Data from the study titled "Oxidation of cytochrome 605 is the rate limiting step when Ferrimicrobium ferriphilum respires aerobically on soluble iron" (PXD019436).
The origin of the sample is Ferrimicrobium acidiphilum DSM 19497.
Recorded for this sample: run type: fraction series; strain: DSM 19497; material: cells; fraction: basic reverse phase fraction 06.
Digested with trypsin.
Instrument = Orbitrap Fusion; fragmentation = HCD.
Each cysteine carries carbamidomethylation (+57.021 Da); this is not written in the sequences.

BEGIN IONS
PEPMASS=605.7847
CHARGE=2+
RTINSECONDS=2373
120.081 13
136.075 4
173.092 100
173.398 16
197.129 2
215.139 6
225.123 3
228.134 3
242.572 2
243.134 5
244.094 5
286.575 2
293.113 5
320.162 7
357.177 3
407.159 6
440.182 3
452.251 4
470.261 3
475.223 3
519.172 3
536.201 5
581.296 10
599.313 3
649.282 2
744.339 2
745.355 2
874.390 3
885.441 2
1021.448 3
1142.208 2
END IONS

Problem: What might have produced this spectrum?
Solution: ELLNEYEFPG
Est. probability: 0.99

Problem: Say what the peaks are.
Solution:
| m/z | ion |
|---|---|
| 120.081 | imm(F) |
| 136.075 | imm(Y) |
| 173.092 | y2 |
| 215.139 | a2 |
| 225.123 | b2-H2O |
| 228.134 | int. LN |
| 243.134 | b2 |
| 244.094 | int. NE |
| 293.113 | int. EY |
| 320.162 | y3 |
| 357.177 | int. LNE |
| 407.159 | int. NEY |
| 440.182 | int. YEF |
| 452.251 | b4-H2O |
| 470.261 | b4 |
| 536.201 | int. NEYE |
| 581.296 | b5-H2O |
| 874.390 | b7-NH3 |
| 1021.448 | b8-NH3 |

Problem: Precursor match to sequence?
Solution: Theory gives m/z 605.7850; the error is then -0.4 ppm.